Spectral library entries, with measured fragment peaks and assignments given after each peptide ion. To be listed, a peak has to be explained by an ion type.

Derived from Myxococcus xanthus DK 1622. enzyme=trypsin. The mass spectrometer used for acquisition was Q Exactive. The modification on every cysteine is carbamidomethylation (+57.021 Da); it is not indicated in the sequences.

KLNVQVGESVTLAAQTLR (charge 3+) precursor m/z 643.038
175.12	28.9 y1
389.25	13.0 y3
517.31	19.2 y4
578.32	11.5 b11++
583.36	11.3 b5
588.35	62.7 y5
659.38	100.0 y6
682.43	18.9 b6
772.47	35.5 y7
868.49	13.3 b8
873.52	59.2 y8
937.51	16.7 b9-H2O
955.52	17.7 b9
1137.62	16.0 b11-H2O
Confidence: high, 99%